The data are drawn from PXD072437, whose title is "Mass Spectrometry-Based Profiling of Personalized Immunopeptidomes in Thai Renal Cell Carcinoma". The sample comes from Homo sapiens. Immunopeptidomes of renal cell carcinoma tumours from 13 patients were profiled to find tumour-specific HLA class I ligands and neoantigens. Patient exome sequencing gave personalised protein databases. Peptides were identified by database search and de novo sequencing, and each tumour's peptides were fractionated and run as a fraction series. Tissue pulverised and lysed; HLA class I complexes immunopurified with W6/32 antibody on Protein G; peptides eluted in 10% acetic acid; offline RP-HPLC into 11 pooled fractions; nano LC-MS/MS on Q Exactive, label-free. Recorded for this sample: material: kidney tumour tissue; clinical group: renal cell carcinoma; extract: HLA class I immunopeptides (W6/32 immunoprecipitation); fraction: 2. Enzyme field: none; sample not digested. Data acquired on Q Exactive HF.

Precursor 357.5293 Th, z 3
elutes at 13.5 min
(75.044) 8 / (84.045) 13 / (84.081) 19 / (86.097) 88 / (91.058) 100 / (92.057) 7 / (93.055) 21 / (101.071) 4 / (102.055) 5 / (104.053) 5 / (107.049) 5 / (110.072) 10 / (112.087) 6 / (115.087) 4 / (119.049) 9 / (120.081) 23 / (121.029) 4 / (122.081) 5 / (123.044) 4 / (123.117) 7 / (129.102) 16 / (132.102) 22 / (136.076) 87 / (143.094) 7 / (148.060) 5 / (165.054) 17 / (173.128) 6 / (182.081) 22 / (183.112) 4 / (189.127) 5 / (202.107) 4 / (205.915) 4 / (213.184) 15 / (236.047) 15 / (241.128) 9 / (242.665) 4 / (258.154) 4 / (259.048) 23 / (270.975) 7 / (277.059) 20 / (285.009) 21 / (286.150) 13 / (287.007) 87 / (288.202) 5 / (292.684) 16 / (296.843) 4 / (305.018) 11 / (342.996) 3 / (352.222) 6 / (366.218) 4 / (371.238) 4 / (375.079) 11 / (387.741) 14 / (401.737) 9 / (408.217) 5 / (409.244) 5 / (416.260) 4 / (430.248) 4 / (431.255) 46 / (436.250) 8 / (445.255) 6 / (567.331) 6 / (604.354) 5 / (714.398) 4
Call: TRLGRFASY
Certainty: very strong, 99%
Other candidates: none found
PTMs: none
Elemental formula: C48H75N15O13
Measured neutral mass: 1069.566 Da
Order not shown by the fragments: T1-R2, G4-R5
Marked peaks: [(182.081, "y1+"), (258.154, "b2+"), (371.238, "b3+"), (292.684, "b5++"), (366.218, "b6++"), (401.737, "b7++"), (445.255, "b8++"), (241.128, "b2-NH3+"), (567.331, "b5-NH3+"), (714.398, "b6-NH3+"), (436.250, "b8-H2O++"), (86.097, "L/I immonium"), (112.087, "R-NH3 immonium"), (120.081, "F immonium"), (136.076, "Y immonium")]